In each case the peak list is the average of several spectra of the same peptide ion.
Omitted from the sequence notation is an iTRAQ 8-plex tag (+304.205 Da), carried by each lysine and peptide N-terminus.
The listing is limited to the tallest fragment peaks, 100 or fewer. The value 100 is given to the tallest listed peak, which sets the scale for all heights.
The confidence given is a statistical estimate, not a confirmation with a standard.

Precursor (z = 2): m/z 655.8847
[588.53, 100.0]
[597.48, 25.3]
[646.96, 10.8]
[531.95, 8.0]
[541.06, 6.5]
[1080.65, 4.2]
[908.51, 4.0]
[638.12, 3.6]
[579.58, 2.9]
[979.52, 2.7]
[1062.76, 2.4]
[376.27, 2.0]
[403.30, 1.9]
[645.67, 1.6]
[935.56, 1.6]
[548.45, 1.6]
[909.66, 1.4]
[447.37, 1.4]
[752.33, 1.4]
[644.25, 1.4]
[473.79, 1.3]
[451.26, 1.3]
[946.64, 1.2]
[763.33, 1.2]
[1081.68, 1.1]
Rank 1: AATGFGVATLV [99%]
Modifications: only the fixed ones
Formula: C53[13C]7H99N14[15N]O17
Theoretical neutral mass: 1309.7549 Da
Order not fixed by the main ion series: A2-V7, L10-V11
Annotated peaks: b1 376.27, y4 403.30, parent-H2O 2+ 646.96, b7 908.51, b7 M+1 909.66, b8 979.52, b9-H2O 1062.76, b9 1080.65, b9 M+1 1081.68

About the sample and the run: Species: Arabidopsis thaliana. Which fragmentation method? CID. The fragment scans are low resolution (about ±0.5 m/z).